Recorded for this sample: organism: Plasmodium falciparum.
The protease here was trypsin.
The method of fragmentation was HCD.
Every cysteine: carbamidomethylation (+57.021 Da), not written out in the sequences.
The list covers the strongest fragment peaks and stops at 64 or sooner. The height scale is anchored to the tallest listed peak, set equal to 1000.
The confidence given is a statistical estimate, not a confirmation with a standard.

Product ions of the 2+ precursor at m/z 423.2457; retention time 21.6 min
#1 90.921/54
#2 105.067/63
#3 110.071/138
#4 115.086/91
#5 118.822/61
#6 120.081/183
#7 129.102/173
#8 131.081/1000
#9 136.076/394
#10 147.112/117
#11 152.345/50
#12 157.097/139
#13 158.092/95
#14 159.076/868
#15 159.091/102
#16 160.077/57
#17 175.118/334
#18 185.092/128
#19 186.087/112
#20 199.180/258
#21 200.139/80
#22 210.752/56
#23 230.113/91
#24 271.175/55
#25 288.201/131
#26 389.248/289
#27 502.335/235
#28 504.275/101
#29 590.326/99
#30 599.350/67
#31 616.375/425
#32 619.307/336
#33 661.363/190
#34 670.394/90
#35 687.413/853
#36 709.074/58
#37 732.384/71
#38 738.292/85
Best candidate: SAANITLR
Confidence: confident, 99%
Modified residues: none
Molecular formula: C35H64N12O12
Bonds covered: 6 of 7
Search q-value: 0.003
Measured neutral mass: 844.477 Da
Peptide ends: one end was not made by the enzyme
Annotated peaks:
131.081  a2
158.092  y1-17
159.076  b2
175.118  y1
186.087  internal-AN
230.113  b3
271.175  y2-17
288.201  y2
389.248  y3
502.335  y4
599.350  y5-17
616.375  y5
687.413  y6